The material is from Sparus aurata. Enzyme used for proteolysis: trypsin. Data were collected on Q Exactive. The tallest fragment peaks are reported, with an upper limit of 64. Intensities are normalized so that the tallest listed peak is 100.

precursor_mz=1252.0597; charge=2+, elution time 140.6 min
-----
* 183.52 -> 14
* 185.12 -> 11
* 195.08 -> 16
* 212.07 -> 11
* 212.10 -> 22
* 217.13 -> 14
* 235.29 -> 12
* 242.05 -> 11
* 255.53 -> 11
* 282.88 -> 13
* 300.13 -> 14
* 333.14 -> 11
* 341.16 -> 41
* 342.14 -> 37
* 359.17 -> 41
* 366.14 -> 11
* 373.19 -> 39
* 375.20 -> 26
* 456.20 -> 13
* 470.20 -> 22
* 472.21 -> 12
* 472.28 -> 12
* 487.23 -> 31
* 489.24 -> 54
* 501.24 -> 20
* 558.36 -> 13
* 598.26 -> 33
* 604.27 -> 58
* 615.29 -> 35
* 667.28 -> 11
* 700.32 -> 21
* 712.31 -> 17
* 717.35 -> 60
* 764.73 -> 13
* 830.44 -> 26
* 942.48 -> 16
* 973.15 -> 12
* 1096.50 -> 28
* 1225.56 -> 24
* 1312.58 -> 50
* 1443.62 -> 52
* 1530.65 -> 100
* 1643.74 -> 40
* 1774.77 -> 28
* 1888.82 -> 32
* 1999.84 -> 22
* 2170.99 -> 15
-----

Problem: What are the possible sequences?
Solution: NPFQQNMLSMSECYILDNGGNK
Certainty: 99%

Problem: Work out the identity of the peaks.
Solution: {"y4": 375.20, "y5 +N": 489.24, "y6 +D": 604.27, "y7 +L": 717.35, "y8 +I": 830.44, "y10 +CY": 1096.50, "y11 +E": 1225.56, "y12 +S": 1312.58, "y13 +M": 1443.62, "y14 +S": 1530.65, "y15 +L": 1643.74, "y16 +M": 1774.77, "y17 +N": 1888.82, "b2 +NP": 212.10, "b3 +F": 359.17, "b4 +Q": 487.23, "b5 +Q": 615.29, "y5-NH3": 472.21, "y7-NH3": 700.32, "y18-NH3": 1999.84, "b2-NH3": 195.08, "b3-H2O": 341.16, "b3-NH3": 342.14, "b4-NH3": 470.20, "b5-NH3": 598.26, "b6-NH3": 712.31, "int(PFQ)": 373.19, "int(PFQQ)": 501.24}

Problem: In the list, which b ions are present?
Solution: b2, b3, b4 and b5.

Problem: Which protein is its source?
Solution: Scinderin like a (scinla, A0A671V506), residues 262 to 283.